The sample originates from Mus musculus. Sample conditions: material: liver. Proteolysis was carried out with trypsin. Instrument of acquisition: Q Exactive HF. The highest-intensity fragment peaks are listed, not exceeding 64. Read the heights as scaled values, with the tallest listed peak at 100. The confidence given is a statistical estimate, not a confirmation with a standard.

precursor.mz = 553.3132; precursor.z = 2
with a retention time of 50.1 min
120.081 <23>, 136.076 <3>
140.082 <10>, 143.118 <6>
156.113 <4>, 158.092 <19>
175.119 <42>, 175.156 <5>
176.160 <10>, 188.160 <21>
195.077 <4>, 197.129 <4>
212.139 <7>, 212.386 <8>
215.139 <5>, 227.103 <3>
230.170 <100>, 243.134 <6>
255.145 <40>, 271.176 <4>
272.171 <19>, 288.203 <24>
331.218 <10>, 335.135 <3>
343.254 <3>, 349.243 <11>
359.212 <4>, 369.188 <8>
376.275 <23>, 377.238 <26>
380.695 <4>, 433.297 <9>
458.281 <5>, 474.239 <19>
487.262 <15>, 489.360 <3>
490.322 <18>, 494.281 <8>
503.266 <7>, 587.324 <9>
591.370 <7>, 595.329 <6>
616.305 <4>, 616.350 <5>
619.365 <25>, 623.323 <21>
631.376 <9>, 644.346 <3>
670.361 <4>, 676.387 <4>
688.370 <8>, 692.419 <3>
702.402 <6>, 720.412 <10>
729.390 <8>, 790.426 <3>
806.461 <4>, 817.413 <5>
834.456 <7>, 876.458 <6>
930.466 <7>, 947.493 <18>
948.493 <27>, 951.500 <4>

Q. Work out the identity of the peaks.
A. 175.119 [y1 +R] | 272.171 [y2 +P] | 487.262 [y4 +TN] | 616.305 [y5 +E] | 729.390 [y6 +L] | 377.238 [b1 +[TMT6plex]-F] | 490.322 [b2 +L] | 619.365 [b3 +E] | 720.412 [b4 +T] | 834.456 [b5 +N] | 158.092 [y1-17] | 255.145 [y2-17] | 369.188 [y3-17] | 702.402 [b4-18] | 349.243 [a1] | 591.370 [a3] | 692.419 [a4] | 806.461 [a5] | 120.081 [immonium F] | 230.170 [whole tag]

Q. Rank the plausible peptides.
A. {"[TMT6plex]-FLETNPR": "99%"}

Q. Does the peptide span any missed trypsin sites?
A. None present.

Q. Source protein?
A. Cystathionine gamma-lyase (Cth, Q8VCN5), residues 278 to 284.

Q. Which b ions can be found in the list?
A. b1, b2, b3, b4 and b5.